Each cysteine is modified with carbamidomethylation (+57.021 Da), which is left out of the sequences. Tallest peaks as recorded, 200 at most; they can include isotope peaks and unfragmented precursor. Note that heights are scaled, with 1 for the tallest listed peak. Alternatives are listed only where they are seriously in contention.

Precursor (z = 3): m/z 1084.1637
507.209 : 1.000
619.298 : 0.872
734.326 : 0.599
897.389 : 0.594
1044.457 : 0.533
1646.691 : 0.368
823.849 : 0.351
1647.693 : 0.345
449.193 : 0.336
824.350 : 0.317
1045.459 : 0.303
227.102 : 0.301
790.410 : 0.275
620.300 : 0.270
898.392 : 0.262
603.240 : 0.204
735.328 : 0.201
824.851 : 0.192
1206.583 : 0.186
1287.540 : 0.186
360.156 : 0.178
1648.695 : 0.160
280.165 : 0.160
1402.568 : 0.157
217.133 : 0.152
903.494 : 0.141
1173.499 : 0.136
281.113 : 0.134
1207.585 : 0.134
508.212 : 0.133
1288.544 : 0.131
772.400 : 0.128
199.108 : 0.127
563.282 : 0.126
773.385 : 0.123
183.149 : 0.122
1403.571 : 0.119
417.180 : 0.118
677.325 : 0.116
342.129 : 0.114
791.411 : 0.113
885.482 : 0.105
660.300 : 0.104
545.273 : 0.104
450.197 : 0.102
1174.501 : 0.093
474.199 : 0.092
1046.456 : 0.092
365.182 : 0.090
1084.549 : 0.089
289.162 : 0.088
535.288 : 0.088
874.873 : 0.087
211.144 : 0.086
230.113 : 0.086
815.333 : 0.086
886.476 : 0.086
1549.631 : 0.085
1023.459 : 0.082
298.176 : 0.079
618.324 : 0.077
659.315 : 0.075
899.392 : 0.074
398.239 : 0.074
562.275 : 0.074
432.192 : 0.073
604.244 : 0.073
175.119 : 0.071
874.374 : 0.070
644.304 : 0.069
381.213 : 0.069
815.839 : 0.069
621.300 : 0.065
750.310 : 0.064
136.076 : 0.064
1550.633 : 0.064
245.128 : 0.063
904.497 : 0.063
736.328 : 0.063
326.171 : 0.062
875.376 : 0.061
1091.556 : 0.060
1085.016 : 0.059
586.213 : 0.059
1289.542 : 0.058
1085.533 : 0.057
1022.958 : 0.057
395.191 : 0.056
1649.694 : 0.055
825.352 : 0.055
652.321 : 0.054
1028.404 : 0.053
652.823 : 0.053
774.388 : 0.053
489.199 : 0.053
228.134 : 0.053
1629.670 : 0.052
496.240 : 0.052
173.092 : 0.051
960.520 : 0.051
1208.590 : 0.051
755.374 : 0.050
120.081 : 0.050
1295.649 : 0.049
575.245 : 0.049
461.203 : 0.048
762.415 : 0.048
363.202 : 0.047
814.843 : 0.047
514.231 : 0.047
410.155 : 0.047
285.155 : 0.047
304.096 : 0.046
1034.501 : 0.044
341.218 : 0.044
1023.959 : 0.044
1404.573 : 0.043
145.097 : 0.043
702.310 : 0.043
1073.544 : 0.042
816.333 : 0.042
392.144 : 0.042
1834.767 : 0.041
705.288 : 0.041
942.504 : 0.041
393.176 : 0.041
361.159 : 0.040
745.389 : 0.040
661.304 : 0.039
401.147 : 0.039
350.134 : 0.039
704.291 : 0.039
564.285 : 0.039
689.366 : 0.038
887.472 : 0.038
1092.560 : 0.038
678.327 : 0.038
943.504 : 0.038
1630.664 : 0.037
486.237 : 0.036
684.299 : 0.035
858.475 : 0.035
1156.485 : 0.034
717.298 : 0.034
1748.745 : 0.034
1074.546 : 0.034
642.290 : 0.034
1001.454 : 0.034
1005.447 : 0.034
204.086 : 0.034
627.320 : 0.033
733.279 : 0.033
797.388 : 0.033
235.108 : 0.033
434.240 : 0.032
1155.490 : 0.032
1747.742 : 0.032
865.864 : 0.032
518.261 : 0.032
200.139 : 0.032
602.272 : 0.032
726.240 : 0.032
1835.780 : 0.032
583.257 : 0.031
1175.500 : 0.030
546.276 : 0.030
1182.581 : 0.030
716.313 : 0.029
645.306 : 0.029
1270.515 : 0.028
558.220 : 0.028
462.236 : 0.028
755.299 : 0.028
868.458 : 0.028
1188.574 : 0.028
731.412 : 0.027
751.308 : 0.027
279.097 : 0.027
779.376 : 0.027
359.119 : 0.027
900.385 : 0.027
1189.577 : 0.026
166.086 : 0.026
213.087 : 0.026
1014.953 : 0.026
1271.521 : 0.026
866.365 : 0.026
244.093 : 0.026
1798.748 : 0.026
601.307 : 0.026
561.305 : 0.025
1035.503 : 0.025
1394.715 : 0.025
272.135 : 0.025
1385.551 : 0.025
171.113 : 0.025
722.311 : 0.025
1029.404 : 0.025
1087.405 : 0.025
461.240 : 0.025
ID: TAGYGINILGMDPLSTPFDNEFYN[+0.9840]GLCNR
Assignment confidence: confident
PTMs: deamidation on N24 | Theoretical neutral mass: 3249.4747 Da | Error: -1.7 ppm | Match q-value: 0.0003 | From protein: Complement component C9 (C9, P02748) | Organism: Homo sapiens | Order taken from the database: T1-A2, G5-I6, P13-L14
Labelled peaks:
120.081  imm F
136.076  imm Y
145.097  a2
171.113  internal-GI
173.092  b2
175.119  y1
183.149  internal-PL-CO
199.108  internal-TP
200.139  internal-IN-CO
211.144  internal-PL
213.087  internal-DP
217.133  internal-PF-CO
228.134  internal-IN
230.113  b3
244.093  internal-NE
245.128  internal-PF
272.135  y2-NH3
279.097  internal-YN[+0.9840]
280.165  internal-PLS-H2O
285.155  internal-GIN
289.162  y2
298.176  internal-PLS
304.096  internal-GMD
326.171  internal-DPL
341.218  internal-INI
359.119  internal-DNE
360.156  internal-PFD
361.159  internal-PFD iso1
365.182  a4
393.176  b4
398.239  internal-GINI
401.147  internal-GMDP
417.180  internal-LGMD
432.192  b5-H2O
449.193  y3
450.197  y3 iso1
461.203  internal-TPFD
474.199  internal-PFDN
535.288  a6
545.273  b6-H2O
546.276  b6-H2O iso1
562.275  y4
563.282  b6
564.285  b6 iso1
602.272  y5-NH3
603.240  internal-PFDNE
604.244  internal-PFDNE iso1
619.298  y5
620.300  y5 iso1
621.300  y5 iso2
659.315  b7-H2O
660.300  b7-NH3
661.304  b7-NH3 iso1
677.325  b7
678.327  b7 iso1
717.298  y6-NH3
734.326  y6
735.328  y6 iso1
736.328  y6 iso2
750.310  internal-PFDNEF
751.308  internal-PFDNEF iso1
762.415  a8
772.400  b8-H2O
773.385  b8-NH3
774.388  b8-NH3 iso1
790.410  b8
791.411  b8 iso1
814.843  y13-H2O²⁺
815.333  y13-NH3²⁺
815.839  y13-NH3²⁺ iso1
823.849  y13²⁺
824.350  y13²⁺ iso1
824.851  y13²⁺ iso2
825.352  y13²⁺ iso3
865.864  y14-NH3²⁺
866.365  y14-NH3²⁺ iso1
874.374  y14²⁺
874.873  y14²⁺ iso1
875.376  y14²⁺ iso2
885.482  b9-H2O
897.389  y7
898.392  y7 iso1
899.392  y7 iso2
903.494  b9
904.497  b9 iso1
942.504  b10-H2O
943.504  b10-H2O iso1
960.520  b10
1022.958  y17²⁺
1023.459  y17²⁺ iso1
1023.959  y17²⁺ iso2
1044.457  y8
1045.459  y8 iso1
1046.456  y8 iso2
1073.544  b11-H2O
1074.546  b11-H2O iso1
1091.556  b11
1092.560  b11 iso1
1155.490  y9-H2O
1156.485  y9-H2O iso1
1173.499  y9
1174.501  y9 iso1
1175.500  y9 iso2
1188.574  b12-H2O
1189.577  b12-H2O iso1
1206.583  b12
1207.585  b12 iso1
1208.590  b12 iso2
1270.515  y10-NH3
1271.521  y10-NH3 iso1
1287.540  y10
1288.544  y10 iso1
1289.542  y10 iso2
1385.551  y11-NH3
1402.568  y11
1403.571  y11 iso1
1404.573  y11 iso2
1549.631  y12
1550.633  y12 iso1
1629.670  y13-NH3
1630.664  y13-NH3 iso1
1646.691  y13
1647.693  y13 iso1
1648.695  y13 iso2
1649.694  y13 iso3
1747.742  y14
1748.745  y14 iso1
1834.767  y15
1835.780  y15 iso1

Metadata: In terms of species, the sample is from Homo sapiens. Pulverised disc tissue extracted with 4M GuHCl, ethanol precipitated, reduced/alkylated, trypsin/LysC digested, high-pH reversed-phase fractionated into 4 fractions; nanoLC C18 50 cm, Orbitrap Fusion Lumos, positive DDA, HCD, label-free MaxQuant LFQ. Sample conditions: material: intervertebral disc; extract: 4M guanidine hydrochloride extract, tryptic peptides; fraction: high pH reversed-phase fraction 2. Proteolysis was carried out with trypsin. MS/MS on Orbitrap Fusion Lumos, fragmentation by HCD.